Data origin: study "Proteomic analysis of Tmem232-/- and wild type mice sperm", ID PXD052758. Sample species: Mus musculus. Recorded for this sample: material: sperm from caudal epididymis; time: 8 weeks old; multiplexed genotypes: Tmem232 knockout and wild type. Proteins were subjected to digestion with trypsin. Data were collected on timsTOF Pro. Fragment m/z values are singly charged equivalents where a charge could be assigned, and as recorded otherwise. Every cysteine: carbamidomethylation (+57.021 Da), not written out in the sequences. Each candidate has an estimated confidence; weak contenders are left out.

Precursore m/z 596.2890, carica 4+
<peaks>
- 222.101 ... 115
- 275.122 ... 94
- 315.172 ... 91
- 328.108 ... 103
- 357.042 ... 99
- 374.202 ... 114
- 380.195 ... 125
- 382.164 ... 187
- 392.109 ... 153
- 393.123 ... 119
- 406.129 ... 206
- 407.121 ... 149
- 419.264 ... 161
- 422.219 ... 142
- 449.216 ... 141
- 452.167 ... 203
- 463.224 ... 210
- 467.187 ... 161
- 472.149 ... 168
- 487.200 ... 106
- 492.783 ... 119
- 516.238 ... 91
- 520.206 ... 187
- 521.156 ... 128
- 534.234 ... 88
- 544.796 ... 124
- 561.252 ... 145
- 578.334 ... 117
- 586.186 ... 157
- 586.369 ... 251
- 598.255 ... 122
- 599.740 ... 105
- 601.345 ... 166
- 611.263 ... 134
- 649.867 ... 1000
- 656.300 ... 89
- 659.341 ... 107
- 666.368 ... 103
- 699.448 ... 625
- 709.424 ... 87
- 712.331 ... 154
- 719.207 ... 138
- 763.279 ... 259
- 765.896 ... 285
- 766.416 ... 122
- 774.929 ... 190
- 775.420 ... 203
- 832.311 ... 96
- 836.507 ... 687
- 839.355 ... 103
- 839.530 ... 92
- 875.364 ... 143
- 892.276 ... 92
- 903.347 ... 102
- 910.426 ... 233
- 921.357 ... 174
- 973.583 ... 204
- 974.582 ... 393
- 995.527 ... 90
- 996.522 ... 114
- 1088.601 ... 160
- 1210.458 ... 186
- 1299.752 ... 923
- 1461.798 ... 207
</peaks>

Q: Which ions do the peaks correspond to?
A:
y11++: 649.867
y7: 836.507
y6: 699.448
b6: 763.279
y5: 586.369
y12: 1461.798
int(EM(+15.99)E): 406.129
y8: 973.583
y13++: 774.929
b8: 921.357
y10++: 601.345
y9: 1088.601
b3: 392.109
b4: 521.156
y9++: 544.796
y13-NH3++: 766.416
b8-H2O: 903.347

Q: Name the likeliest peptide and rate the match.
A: {"DEM(+15.99)EELASYPLDHHLIQLGR": 0.99}

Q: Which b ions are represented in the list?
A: b3, b4, b6 and b8.

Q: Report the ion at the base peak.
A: The peak at m/z 649.867 comes from y11++, that is, the last 11 residues (PLDHHLIQLGR), charge 2+.

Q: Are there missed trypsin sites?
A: None.